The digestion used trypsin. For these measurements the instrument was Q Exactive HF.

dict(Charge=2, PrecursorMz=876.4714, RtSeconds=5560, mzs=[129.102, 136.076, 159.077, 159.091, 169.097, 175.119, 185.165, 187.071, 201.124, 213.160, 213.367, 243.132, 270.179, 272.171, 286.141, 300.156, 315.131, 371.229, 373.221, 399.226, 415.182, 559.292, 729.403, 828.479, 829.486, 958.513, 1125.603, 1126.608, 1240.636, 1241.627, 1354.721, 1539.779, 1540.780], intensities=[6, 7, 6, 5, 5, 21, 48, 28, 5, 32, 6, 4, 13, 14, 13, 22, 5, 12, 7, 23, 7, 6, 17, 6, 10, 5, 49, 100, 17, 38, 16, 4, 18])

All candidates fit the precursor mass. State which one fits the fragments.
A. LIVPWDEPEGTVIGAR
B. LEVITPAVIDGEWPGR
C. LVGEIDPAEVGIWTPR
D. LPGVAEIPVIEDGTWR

The answer is LVGEIDPAEVGIWTPR, option C. b and y ions with a match: 1 for A, 2 for B, 12 for C and 1 for D.

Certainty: 99%
Peaks accounted for:
- 159.08: int(GE-CO)
- 159.09: Imm-W
- 169.10: int(PA)
- 175.12: y1
- 185.17: a2
- 187.07: int(GE)
- 213.16: b2
- 243.13: int(EI)
- 270.18: b3
- 272.17: y2
- 286.14: int(VGE)
- 300.16: int(GEI)
- 371.23: a4
- 373.22: y3
- 399.23: b4
- 415.18: int(GEID)
- 559.29: y4
- 729.40: y6
- 828.48: y7
- 1125.60: y10
- 1240.64: y11
- 1539.78: y14